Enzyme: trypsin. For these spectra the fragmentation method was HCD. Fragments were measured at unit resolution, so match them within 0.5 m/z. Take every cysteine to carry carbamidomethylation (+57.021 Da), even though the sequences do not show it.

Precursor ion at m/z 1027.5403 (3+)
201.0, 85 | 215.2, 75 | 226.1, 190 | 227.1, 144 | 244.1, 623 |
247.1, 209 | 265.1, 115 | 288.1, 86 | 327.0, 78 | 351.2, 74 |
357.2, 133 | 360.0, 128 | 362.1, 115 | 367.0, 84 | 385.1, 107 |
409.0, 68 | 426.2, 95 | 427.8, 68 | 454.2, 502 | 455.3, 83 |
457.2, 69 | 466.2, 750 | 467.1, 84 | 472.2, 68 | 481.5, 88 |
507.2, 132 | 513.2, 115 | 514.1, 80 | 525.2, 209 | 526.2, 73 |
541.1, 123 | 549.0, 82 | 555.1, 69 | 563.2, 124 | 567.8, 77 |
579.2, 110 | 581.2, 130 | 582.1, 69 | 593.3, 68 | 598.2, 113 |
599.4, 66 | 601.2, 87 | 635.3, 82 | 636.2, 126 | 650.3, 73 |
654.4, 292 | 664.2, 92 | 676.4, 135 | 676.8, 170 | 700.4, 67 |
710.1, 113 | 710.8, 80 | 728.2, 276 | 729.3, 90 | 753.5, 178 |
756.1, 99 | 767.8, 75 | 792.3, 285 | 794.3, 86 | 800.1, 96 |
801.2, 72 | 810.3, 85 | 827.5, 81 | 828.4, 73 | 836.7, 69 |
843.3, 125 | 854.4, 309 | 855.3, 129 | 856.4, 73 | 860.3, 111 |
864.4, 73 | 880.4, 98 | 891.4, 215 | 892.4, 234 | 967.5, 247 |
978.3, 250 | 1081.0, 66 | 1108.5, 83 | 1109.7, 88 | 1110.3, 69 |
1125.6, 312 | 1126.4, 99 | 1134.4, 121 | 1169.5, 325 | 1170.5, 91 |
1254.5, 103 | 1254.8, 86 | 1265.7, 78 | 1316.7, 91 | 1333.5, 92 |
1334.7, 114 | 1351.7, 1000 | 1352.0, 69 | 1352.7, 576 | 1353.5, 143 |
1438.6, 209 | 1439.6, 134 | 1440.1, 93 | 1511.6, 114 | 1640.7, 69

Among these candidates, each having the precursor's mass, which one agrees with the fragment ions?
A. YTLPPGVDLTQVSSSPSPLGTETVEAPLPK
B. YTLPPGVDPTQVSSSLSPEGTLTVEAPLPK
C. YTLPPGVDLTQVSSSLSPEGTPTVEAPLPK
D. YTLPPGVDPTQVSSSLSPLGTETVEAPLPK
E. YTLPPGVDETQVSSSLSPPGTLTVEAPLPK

B fits best. The counts of b and y ions that match are 17 for A, 20 for B, 16 for C, 17 for D and 17 for E.

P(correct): 0.99
Matched peaks:
226.1: y2-H2O
244.1: y2
247.1: b2-H2O
265.1: b2
357.2: y3
360.0: b3-H2O
427.8: y8^2
454.2: y4
455.3: y4 iso1
457.2: b4-H2O
525.2: y5
526.2: y5 iso1
563.2: y11^2
654.4: y6
676.4: y13^2
700.4: a7
728.2: b7
729.3: b7 iso1
753.5: y7
843.3: b8
854.4: y8
855.3: y8 iso1
967.5: y9
978.3: b19^2
1125.6: y11
1169.5: b11
1170.5: b11 iso1
1254.5: y12
1334.7: y13-NH3
1351.7: y13
1352.0: y27^2
1438.6: y14
1439.6: y14 iso1